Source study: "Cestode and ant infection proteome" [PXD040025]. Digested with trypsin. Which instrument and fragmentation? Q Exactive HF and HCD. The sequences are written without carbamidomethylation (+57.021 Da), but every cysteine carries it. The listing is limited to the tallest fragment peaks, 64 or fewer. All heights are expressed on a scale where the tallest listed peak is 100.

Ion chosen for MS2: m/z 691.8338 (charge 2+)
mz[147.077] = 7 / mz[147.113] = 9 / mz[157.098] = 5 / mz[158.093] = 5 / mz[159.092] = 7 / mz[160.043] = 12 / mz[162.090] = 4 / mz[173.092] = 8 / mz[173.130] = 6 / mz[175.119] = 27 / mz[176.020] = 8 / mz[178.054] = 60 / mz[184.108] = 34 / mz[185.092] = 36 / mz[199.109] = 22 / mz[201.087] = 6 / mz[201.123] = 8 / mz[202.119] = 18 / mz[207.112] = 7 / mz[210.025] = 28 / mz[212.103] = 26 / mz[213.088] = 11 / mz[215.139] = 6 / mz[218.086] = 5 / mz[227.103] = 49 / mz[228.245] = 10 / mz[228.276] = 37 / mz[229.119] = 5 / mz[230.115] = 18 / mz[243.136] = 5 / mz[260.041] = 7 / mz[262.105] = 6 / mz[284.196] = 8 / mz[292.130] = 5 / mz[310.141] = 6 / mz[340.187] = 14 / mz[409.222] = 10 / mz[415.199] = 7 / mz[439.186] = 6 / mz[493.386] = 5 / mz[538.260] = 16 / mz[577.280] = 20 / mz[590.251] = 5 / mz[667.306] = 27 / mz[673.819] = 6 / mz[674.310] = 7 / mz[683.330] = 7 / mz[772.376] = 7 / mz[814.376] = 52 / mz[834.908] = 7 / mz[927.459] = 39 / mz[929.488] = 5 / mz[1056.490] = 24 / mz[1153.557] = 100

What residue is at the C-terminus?
Arginine (R)

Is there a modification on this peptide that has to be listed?
None.

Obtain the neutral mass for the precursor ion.
Subtract 1.00728 from the m/z and multiply the result by 2: 1381.653 Da.

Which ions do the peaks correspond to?
1153.56 y9; 814.38 y6; 227.10 int. PE; 927.46 y7; 175.12 y1; 667.31 y5; 212.10 b2-H2O; 1056.49 y8; 199.11 int. TP; 577.28 y9 2+; 230.12 b2; 202.12 a2; 538.26 y4; 340.19 int. PEL; 213.09 b2-NH3; 409.22 y3; 683.33 precursor-NH3 2+; 439.19 b4-NH3; 215.14 int. EL-CO; 310.14 b3-NH3; 243.14 int. EL; 158.09 y1-NH3

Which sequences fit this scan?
{"QTPELFEESFR": "very strong, 99%"}

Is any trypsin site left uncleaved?
There are none.

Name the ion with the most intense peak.
m/z: 1153.557 | Ion: y9 | Description: the last 9 residues (PELFEESFR), charge 1+

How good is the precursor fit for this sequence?
The theoretical value, m/z 691.8330, yields a relative error of +1.2 ppm.